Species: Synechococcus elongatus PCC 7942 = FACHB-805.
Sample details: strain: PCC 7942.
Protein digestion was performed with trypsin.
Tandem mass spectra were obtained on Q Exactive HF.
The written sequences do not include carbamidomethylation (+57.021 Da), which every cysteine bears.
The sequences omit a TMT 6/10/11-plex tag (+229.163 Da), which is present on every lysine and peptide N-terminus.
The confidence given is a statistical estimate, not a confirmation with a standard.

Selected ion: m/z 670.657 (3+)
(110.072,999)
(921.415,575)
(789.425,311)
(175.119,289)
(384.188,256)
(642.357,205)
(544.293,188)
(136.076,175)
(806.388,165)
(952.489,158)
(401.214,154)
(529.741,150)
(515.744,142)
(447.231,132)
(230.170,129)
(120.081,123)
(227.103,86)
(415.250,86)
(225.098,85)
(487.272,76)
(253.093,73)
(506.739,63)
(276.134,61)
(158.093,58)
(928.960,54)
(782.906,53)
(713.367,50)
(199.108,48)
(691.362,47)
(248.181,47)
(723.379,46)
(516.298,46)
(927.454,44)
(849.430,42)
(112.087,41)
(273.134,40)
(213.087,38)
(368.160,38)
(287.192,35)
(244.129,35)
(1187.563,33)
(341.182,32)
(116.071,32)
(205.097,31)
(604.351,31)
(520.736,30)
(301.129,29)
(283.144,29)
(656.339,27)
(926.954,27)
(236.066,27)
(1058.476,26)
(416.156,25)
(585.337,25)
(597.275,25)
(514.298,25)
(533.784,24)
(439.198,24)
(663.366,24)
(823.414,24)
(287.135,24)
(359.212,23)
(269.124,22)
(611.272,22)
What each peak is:
mz,ion
175.119,y1+ +R
401.214,y3+ +PE
514.298,y4+ +I
585.337,y5+ +A
642.357,y6+ +G
789.425,y7+ +F
952.489,y8+ +Y
287.192,b1+ +G
415.250,b2+ +Q
544.293,b3+ +E
691.362,b4+ +F
806.388,b5+ +D
921.415,b6+ +D
1058.476,b7+ +H
529.741,b7++
611.272,b8++ +Y
158.093,y1-NH3+
287.135,y2-NH3+
384.188,y3-NH3+
520.736,b7-H2O++
516.298,a3+
663.366,a4+
199.108,int PE-CO
205.097,int FG
225.098,int DH-CO
227.103,int PE
253.093,int DH
273.134,int HY-CO
276.134,int FGA
301.129,int HY
368.160,int YFG
416.156,int DHY
439.198,int YFGA
110.072,imm(H)
112.087,imm(R-NH3)
120.081,imm(F)
136.076,imm(Y)
230.170,intact tag
Sequence: GQEFDDHYFGAIPER, probability 99%
Monoisotopic mass: 2008.9482 Da
Cleavages seen: 13 of 14
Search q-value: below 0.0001
Order not shown by the fragments: P13-E14